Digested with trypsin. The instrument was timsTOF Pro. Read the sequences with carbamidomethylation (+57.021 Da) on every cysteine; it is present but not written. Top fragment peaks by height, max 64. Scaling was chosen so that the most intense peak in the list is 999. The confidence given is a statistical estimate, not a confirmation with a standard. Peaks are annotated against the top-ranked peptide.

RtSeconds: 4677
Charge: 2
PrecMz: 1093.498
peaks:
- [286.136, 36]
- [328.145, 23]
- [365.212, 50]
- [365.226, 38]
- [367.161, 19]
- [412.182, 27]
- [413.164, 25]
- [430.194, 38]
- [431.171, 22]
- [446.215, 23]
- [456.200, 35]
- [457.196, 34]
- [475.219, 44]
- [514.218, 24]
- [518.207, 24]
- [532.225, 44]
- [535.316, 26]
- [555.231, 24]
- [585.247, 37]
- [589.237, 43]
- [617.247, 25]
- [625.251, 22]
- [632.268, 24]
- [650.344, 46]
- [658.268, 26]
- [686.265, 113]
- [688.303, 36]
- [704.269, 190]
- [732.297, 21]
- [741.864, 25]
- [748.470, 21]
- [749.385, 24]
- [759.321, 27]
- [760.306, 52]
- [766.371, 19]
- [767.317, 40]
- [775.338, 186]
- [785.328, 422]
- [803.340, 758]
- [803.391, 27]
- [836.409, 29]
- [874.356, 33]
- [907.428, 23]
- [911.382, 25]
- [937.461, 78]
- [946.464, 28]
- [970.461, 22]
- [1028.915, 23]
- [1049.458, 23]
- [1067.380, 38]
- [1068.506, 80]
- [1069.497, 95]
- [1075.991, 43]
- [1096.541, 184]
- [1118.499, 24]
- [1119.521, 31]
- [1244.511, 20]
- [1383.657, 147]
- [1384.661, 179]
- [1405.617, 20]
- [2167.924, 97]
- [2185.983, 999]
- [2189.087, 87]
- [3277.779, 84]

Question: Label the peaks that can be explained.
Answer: [(365.212, "y3"), (535.316, "y5"), (650.344, "y6"), (836.409, "y8"), (937.461, "y9"), (1068.506, "y10"), (1383.657, "y13"), (741.864, "y14++"), (907.428, "y17++"), (589.237, "b6"), (704.269, "b7"), (803.340, "b8"), (1118.499, "b11"), (1049.458, "y20-NH3++"), (456.200, "b5-H2O"), (686.265, "b7-H2O"), (785.328, "b8-H2O"), (775.338, "a8"), (2185.983, "precursor"), (286.136, "int(DAV)"), (1384.661, "y13 iso1")]

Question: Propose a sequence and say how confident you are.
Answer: AAETTDDVPFAMTADDAVFAK (confident)